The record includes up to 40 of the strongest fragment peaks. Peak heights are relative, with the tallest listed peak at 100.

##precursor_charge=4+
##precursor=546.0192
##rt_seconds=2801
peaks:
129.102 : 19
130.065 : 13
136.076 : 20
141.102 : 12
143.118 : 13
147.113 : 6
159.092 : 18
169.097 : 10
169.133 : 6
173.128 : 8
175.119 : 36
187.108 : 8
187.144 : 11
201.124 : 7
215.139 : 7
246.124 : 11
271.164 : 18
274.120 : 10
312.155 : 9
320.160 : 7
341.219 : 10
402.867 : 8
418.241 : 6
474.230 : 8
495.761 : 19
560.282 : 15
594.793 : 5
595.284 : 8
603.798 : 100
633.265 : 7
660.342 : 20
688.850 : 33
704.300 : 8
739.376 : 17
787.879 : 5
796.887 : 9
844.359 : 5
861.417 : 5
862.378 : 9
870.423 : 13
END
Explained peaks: [(175.12, "y1"), (495.76, "y7²⁺"), (560.28, "y8²⁺"), (603.80, "y9²⁺"), (402.87, "y9³⁺"), (660.34, "y10²⁺"), (688.85, "y11²⁺"), (739.38, "y12²⁺"), (796.89, "y13²⁺"), (870.42, "y14²⁺"), (169.10, "b2"), (704.30, "b6"), (862.38, "b8"), (594.79, "y9-H2O²⁺"), (595.28, "y9-NH3²⁺"), (861.42, "y14-H2O²⁺"), (844.36, "b8-H2O"), (141.10, "a2"), (173.13, "internal-LS-CO"), (201.12, "internal-LS"), (246.12, "internal-SW-CO"), (274.12, "internal-SW"), (633.27, "internal-PSWFD"), (159.09, "immonium W")]
Best hit: APSWFDTGLSEMRLEK[Carbamyl]DR
Assignment confidence: 45%
Alternatives: something else [55%]
Neutral mass: 2180.048 Da

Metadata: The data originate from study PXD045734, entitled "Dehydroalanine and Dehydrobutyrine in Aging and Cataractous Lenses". Sample origin: Homo sapiens. Conditions of this sample: material: lens fiber cells; extract: urea-insoluble fraction; lens region: outer nucleus. Cleaved with trypsin. Instrument used: Q Exactive. Fragmentation used: HCD.